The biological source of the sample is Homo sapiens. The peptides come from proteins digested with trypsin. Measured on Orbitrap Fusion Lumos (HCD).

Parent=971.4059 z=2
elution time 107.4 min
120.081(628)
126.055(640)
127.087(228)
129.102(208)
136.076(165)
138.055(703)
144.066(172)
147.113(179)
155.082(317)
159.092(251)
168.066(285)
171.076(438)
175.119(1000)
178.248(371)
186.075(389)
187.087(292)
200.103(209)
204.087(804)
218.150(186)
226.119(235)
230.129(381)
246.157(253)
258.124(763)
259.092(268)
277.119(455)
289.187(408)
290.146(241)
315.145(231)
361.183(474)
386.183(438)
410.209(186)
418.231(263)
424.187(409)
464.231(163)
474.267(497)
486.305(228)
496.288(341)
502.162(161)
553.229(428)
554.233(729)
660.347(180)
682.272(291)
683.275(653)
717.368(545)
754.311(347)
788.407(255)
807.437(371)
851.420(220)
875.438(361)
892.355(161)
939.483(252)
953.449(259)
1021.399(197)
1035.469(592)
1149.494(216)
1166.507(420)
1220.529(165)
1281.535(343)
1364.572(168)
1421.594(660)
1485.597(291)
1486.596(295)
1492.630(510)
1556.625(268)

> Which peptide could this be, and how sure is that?
AWQAGM[Oxidation]DMC[Carbamidomethyl]SAGWLADR
Confidence: 99%

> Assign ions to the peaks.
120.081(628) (unknown)
126.055(640) (unknown)
127.087(228) (unknown)
129.102(208) (unknown)
136.076(165) (unknown)
138.055(703) (unknown)
144.066(172) (unknown)
147.113(179) (unknown)
155.082(317) (unknown)
159.092(251) (Imm-W)
168.066(285) (unknown)
171.076(438) (unknown)
175.119(1000) (y1)
178.248(371) (unknown)
186.075(389) (unknown)
187.087(292) (unknown)
200.103(209) (unknown)
204.087(804) (unknown)
218.150(186) (unknown)
226.119(235) (unknown)
230.129(381) (a2)
246.157(253) (unknown)
258.124(763) (b2)
259.092(268) (unknown)
277.119(455) (unknown)
289.187(408) (unknown)
290.146(241) (y2)
315.145(231) (int. AGW)
361.183(474) (y3)
386.183(438) (b3)
410.209(186) (unknown)
418.231(263) (unknown)
424.187(409) (unknown)
464.231(163) (unknown)
474.267(497) (y4)
486.305(228) (unknown)
496.288(341) (unknown)
502.162(161) (unknown)
553.229(428) (unknown)
554.233(729) (unknown)
660.347(180) (y5)
682.272(291) (unknown)
683.275(653) (unknown)
717.368(545) (y6)
754.311(347) (unknown)
788.407(255) (y7)
807.437(371) (unknown)
851.420(220) (unknown)
875.438(361) (y8)
892.355(161) (unknown)
939.483(252) (unknown)
953.449(259) (unknown)
1021.399(197) (unknown)
1035.469(592) (y9)
1149.494(216) (unknown)
1166.507(420) (y10)
1220.529(165) (unknown)
1281.535(343) (y11)
1364.572(168) (y12-CH4SO)
1421.594(660) (y13-CH4SO)
1485.597(291) (y13)
1486.596(295) (y13 isotope)
1492.630(510) (y14-CH4SO)
1556.625(268) (y14)